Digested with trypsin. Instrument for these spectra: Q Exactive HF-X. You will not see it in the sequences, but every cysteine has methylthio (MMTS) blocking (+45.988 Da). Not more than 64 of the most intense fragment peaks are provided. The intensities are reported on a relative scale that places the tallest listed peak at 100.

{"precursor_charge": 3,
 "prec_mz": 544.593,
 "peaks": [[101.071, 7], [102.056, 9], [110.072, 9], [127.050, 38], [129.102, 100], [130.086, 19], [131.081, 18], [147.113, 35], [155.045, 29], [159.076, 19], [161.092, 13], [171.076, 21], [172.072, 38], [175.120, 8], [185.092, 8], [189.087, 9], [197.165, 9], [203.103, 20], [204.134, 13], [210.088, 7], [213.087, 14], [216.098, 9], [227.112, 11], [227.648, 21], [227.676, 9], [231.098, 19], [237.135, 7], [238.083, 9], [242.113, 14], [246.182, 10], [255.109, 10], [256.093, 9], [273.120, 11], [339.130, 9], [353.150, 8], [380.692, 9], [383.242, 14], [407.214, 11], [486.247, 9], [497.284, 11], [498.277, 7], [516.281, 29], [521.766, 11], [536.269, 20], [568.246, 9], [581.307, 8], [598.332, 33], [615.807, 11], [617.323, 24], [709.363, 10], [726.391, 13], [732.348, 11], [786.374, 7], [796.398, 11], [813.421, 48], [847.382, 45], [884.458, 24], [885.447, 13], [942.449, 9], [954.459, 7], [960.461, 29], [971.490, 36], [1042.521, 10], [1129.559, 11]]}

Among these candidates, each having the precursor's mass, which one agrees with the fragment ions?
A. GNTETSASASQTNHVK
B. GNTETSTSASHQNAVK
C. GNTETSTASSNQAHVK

A

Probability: 0.99
Peak labels: 129.10 is y1-H2O+, 813.42 is y7+, 172.07 is b2+, 971.49 is y9+, 147.11 is y1+, 598.33 is y5+, 155.05 is b2-NH3+, 884.46 is y8+, 171.08 is int TS-H2O, 203.10 is int TE-CO, 130.09 is y1-NH3+, 231.10 is int TE, 159.08 is int SA, 131.08 is int SA-CO, 383.24 is y3+, 213.09 is int TE-H2O, 161.09 is int TS-CO, 726.39 is y6+, 615.81 is y12++, 1129.56 is y11+, 796.40 is y7-NH3+, 407.21 is y7++, 497.28 is y4+, 273.12 is b3+, 521.77 is y10++, 255.11 is b3-H2O+, 709.36 is y6-NH3+, 1042.52 is y10+, 246.18 is y2+, 486.25 is y9++, 102.06 is E immonium, 216.10 is int NT, 110.07 is H immonium, 256.09 is b3-NH3+, 189.09 is int TS, 581.31 is y5-NH3+, 101.07 is Q immonium, 954.46 is y9-NH3+, 237.14 is int HV